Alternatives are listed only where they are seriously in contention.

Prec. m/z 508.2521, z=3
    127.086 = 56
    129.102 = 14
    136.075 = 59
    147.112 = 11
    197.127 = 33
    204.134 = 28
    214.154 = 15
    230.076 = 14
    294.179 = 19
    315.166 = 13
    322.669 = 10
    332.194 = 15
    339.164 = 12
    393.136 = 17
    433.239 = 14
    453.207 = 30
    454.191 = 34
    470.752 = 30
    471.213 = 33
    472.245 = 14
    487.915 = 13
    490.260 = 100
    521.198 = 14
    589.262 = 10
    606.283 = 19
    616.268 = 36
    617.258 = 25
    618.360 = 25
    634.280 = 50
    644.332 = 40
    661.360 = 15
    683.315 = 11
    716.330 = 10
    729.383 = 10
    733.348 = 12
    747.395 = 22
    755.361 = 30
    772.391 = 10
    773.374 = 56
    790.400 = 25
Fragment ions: y1 147.112, y2 204.134, y3 332.194, y4 433.239, y5 490.260, y6 661.360, y7 790.400, b4 471.213, b5 634.280, b6 733.348, y1-H2O 129.102, y3-NH3 315.166, y5-H2O 472.245, y6-NH3 644.332, y6-NH3 2+ 322.669, y7-H2O 772.391, y7-NH3 773.374, b3-NH3 339.164, b4-H2O 453.207, b4-NH3 454.191, b5-H2O 616.268, b5-NH3 617.258, a2 214.154, a5 606.283, internal ND 230.076, internal NDY 393.136, imm. Y 136.075
Likeliest peptide: QINDYVEK[Carbamyl]GTQGK
How sure: high, 90%
Lower-ranked matches: none in contention
Mods: carbamylation on K8 | Monoisotopic mass: 1521.7423 Da | Explained intensity: 72% | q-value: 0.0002 | Protein match: Alpha-1-antitrypsin (SERPINA1, P01009) | Species: Homo sapiens | Neutral mass: 1521.734 Da | Order taken from the database: Q1-D4

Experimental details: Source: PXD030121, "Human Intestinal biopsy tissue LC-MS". Species: Homo sapiens. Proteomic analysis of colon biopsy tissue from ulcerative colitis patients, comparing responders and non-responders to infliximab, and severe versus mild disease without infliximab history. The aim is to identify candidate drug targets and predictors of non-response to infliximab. The sample: material: colon biopsy tissue; clinical group: severe ulcerative colitis; treatment: none (no infliximab history). Digestion enzyme: trypsin. MS instrument: Orbitrap Exploris 480 | fragmentation: HCD.